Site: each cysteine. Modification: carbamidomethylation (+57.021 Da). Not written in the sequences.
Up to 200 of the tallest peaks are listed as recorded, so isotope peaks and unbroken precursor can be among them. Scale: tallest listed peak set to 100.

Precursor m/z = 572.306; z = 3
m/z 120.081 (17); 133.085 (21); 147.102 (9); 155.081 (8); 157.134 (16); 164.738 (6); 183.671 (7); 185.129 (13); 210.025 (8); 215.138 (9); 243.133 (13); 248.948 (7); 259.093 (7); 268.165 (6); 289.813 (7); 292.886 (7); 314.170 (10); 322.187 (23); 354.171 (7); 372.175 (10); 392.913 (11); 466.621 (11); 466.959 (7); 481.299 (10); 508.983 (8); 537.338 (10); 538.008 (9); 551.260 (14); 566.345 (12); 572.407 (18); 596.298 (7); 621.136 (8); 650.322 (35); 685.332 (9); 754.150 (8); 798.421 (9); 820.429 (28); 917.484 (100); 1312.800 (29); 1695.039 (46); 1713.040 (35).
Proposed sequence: ALELEEIPGIVNDFR [99%]
Modified residues: none
Chemical formula: C77H123N19O25
Theoretical neutral mass: 1713.8938 Da
Cleavages seen: 8 of 14
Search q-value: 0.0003
Precursor neutral mass: 1713.896 Da
Residues whose order the peaks leave open: A1-L2, L4-E6, G9-I10, N12-D13, F14-R15
Explained peaks: y2 at 322.187, y4 at 551.260, y5 at 650.322, y7 at 820.429, y8 at 917.484, b2 at 185.129, b3 at 314.170, b6 at 685.332, b7 at 798.421, a2 at 157.134, int(PG) at 155.081, int(LE-28) at 215.138, int(LE) at 243.133, int(EE) at 259.093, int(IPG) at 268.165, int(ELE) at 372.175, int(PGIVND) at 596.298, imm F at 120.081

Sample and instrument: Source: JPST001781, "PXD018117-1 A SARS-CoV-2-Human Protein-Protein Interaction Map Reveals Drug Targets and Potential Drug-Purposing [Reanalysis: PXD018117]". Proteins were digested with trypsin. Acquisition was done on Q Exactive Plus.